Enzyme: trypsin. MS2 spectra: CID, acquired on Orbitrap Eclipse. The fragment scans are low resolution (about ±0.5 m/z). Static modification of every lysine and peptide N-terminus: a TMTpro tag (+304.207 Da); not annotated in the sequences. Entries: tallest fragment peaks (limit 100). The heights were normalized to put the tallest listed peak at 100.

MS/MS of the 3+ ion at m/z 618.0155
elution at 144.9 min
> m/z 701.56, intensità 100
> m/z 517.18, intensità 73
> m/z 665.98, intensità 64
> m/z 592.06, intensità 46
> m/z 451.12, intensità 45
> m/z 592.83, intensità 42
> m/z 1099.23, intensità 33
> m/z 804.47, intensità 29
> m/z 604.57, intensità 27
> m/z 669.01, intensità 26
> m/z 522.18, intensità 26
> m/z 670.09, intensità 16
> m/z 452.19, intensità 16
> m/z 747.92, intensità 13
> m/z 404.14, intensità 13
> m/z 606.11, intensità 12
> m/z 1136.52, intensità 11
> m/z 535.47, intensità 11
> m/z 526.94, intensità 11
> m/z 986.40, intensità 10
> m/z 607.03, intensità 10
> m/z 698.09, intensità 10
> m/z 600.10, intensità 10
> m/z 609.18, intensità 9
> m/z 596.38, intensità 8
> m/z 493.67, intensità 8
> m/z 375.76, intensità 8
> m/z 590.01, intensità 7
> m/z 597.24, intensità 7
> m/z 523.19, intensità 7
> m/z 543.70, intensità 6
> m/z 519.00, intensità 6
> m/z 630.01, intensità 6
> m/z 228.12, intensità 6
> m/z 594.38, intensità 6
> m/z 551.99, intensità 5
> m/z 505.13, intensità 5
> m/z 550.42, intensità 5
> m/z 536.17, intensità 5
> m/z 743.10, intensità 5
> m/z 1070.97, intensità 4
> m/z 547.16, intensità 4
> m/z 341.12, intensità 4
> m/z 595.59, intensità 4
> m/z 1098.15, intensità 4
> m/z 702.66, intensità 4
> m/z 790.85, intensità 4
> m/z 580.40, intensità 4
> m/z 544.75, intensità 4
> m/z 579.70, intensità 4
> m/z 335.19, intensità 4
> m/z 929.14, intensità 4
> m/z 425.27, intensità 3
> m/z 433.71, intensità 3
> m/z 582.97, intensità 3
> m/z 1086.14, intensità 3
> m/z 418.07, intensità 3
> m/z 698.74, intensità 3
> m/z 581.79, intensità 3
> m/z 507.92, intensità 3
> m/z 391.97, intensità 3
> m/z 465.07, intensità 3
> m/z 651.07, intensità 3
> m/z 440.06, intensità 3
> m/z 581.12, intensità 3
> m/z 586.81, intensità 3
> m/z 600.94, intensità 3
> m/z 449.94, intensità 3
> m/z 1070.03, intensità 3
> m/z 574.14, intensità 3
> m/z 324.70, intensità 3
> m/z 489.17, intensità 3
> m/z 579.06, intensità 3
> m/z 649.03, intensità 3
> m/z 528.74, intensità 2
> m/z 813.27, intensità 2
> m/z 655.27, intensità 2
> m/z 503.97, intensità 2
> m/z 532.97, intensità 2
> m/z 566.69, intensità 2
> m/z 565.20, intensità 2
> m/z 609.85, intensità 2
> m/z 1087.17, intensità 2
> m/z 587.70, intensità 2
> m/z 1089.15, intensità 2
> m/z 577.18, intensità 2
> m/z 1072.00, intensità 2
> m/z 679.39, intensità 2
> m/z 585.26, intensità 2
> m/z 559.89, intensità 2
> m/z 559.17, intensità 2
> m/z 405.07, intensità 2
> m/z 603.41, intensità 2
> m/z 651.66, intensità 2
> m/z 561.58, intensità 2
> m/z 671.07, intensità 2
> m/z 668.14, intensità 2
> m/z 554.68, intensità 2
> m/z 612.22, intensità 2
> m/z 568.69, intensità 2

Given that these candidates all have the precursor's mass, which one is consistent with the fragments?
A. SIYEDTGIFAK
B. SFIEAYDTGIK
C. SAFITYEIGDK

Choice A, SIYEDTGIFAK. Ion matches (b and y): 10 for A, 5 for B and 6 for C.

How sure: 98%
Identified fragments: y1 451.12, y1 M+1 452.19, y2 522.18, y2 M+1 523.19, b7-H2O^2 526.94, b7^2 535.47, b8^2 592.06, b9^2 665.98, b10^2 701.56